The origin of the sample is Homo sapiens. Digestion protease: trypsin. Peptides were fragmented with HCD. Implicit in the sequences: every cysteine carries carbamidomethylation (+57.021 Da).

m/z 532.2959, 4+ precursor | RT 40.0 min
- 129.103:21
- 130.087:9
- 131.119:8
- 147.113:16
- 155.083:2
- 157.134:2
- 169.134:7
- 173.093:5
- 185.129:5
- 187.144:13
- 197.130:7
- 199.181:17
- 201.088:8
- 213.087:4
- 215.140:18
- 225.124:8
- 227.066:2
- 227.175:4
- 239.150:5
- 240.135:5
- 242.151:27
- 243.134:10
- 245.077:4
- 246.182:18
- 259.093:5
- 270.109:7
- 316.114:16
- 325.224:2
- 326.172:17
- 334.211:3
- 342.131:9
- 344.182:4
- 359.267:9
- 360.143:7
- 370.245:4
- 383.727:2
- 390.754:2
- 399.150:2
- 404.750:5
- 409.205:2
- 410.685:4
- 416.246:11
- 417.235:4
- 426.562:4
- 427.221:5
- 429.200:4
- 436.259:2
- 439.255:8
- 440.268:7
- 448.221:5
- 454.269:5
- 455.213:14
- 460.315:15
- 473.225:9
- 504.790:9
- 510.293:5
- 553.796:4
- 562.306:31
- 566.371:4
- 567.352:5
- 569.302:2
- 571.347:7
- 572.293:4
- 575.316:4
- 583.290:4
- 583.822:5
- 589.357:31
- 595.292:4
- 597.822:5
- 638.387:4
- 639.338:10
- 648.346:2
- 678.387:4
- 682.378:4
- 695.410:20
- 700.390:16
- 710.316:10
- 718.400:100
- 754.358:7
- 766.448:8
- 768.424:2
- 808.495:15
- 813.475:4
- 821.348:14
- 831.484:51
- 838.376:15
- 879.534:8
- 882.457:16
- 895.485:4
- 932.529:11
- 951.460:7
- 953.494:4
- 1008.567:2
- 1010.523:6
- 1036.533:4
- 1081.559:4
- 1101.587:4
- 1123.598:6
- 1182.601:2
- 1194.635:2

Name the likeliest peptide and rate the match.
{"LQKPVEIAEDATLEETLVK": 0.99}

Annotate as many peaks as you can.
129.103 y1-H2O; 130.087 y1-NH3; 147.113 y1; 155.083 internal AT-H2O; 157.134 internal IA-CO; 169.134 internal PV-CO; 173.093 internal AT; 185.129 internal IA; 187.144 internal TL-CO; 197.130 internal PV; 201.088 internal AE; 215.140 internal TL; 225.124 b2-NH3; 227.066 internal ED-H2O; 242.151 b2; 243.134 internal EI; 245.077 internal ED; 246.182 y2; 259.093 internal EE; 316.114 internal AED; 325.224 internal KPV; 326.172 internal PVE; 342.131 internal EET-H2O; 344.182 internal TLE; 359.267 y3; 360.143 internal EET; 370.245 b3; 404.750 b7++; 416.246 y7++; 429.200 internal IAED; 439.255 internal PVEI; 440.268 b8++; 454.269 internal KPVE; 460.315 y4; 473.225 internal TLEE; 504.790 b9++; 510.293 internal PVEIA; 553.796 b10-NH3++; 562.306 b10++; 566.371 b5; 571.347 y5-H2O; 589.357 y5; 597.822 b11++; 639.338 b12-H2O++; 648.346 b12++; 678.387 b6-NH3; 695.410 b6; 700.390 y6-H2O; 718.400 y6; 808.495 b7; 813.475 y7-H2O; 831.484 y7; 879.534 b8; 932.529 y8; 1008.567 b9; 1123.598 b10; 1194.635 b11

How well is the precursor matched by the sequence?
Calculated m/z 532.2952 implies an error of +1.3 ppm.